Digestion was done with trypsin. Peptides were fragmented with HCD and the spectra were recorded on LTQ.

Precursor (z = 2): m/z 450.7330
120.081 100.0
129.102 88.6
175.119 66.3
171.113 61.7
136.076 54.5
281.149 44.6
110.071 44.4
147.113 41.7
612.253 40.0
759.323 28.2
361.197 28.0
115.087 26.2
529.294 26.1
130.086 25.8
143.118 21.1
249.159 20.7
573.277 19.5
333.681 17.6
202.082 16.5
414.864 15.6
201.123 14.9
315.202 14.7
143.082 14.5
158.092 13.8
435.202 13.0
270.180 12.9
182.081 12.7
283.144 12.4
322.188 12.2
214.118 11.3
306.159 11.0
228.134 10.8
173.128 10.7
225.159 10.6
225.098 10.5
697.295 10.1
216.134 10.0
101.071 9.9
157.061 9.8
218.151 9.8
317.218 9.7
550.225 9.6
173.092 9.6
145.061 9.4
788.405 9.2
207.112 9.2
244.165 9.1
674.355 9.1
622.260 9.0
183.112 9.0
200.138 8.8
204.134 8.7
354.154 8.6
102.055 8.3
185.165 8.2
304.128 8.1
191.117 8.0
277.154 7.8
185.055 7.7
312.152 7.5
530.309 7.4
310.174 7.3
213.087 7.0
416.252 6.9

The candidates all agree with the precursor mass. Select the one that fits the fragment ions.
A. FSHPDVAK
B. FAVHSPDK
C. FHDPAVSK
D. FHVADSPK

The answer is FSHPDVAK, option A. In terms of matched b and y ions, the counts are 5 for A, 1 for B, 1 for C and 2 for D.

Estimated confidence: 99%
Peak identities: 110.07 = H immonium, 120.08 = F immonium, 129.10 = y1-H2O, 130.09 = y1-NH3, 147.11 = y1, 200.14 = y2-H2O, 201.12 = y2-NH3, 207.11 = a2, 218.15 = y2, 312.15 = int(PDV), 317.22 = y3, 333.68 = y6++, 354.15 = b3-H2O, 529.29 = y5